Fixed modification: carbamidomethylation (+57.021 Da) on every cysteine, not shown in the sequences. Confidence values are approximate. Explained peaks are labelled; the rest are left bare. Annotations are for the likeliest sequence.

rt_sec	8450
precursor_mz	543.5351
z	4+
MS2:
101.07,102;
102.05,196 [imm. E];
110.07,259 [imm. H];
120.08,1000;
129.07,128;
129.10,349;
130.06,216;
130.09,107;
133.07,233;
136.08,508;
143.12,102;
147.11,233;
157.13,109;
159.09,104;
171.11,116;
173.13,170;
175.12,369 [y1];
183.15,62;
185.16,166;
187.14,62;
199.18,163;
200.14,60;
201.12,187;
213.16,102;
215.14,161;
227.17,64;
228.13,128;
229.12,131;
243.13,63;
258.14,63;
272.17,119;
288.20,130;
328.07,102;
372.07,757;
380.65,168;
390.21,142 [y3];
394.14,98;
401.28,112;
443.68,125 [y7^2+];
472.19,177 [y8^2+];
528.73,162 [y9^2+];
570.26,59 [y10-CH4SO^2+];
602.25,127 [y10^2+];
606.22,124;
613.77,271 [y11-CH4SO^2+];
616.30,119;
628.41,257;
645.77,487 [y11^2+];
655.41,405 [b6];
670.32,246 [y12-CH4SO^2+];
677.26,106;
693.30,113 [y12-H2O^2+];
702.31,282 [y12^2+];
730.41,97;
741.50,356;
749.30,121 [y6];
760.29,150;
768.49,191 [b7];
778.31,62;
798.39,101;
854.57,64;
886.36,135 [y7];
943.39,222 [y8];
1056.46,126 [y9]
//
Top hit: KNIVSLLLSM[Oxidation]LGHDEDNTR (very high, 99%)
Formula: C91H155N27O32S; Monoisotopic mass: 2170.1052 Da; Cleavages seen: 10 of 18; From protein: Stalled ribosome sensor GCN1 (GCN1, Q92616); Observed mass: 2170.111 Da

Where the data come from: The sample was obtained from Homo sapiens. The peptides result from digestion with trypsin. The data were collected using HCD fragmentation.